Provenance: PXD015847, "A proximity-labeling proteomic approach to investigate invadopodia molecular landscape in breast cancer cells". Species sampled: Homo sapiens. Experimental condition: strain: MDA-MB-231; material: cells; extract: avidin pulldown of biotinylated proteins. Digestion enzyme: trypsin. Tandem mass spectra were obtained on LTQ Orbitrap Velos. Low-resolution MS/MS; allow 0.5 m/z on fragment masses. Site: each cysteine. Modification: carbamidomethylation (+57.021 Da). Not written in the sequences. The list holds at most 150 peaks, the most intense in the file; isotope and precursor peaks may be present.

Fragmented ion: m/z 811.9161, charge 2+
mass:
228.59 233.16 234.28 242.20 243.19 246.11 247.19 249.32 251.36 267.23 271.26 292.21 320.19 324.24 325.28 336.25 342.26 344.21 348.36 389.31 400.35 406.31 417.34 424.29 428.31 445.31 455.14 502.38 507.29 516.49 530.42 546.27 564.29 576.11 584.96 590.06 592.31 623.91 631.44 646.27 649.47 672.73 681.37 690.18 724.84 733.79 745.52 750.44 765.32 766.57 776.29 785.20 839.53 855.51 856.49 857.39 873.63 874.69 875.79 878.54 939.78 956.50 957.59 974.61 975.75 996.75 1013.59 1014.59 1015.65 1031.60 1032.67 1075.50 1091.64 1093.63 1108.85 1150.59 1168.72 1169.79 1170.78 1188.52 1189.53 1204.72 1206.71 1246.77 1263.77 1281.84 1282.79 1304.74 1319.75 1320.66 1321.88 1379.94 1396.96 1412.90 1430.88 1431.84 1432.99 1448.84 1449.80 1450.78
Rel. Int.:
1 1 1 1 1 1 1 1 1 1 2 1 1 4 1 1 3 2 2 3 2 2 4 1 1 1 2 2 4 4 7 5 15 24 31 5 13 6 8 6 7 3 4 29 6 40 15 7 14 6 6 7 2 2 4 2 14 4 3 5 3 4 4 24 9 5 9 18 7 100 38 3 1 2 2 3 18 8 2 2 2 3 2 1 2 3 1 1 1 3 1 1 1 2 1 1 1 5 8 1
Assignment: (+27.99)-ESPLHGTQNTINKR
Reliability: highly likely
Modifications: formylation on the N-terminus
Monoisotopic mass: 1621.8172 Da
Matched intensity: 76%
Neutral mass: 1621.818 Da
Order taken from the database: K13-R14
Interpreted peaks:
417.34	y3 +NKR
530.42	y4 +I
631.44	y5 +T
745.52	y6 +N
873.63	y7 +Q
974.61	y8 +T
1031.60	y9 +G
516.49	y9++
1168.72	y10 +H
584.96	y10++
1281.84	y11 +L
690.18	y12++ +P
733.79	y13++ +S
342.26	b3 +(+27.99)-ESP
455.14	b4 +L
592.31	b5 +H
649.47	b6 +G
750.44	b7 +T
878.54	b8 +Q
1093.63	b10 +NT
1320.66	b12 +IN
855.51	y7-H2O
856.49	y7-NH3
956.50	y8-H2O
1013.59	y9-H2O
1014.59	y9-NH3
1150.59	y10-H2O
576.11	y10-H2O++
324.24	b3-H2O
1075.50	b10-H2O
1189.53	b11-NH3
564.29	a5
857.39	y7-NH3 isotope
874.69	y7 isotope
975.75	y8 isotope
1015.65	y9-NH3 isotope
1032.67	y9 isotope
1169.79	y10 isotope
1282.79	y11 isotope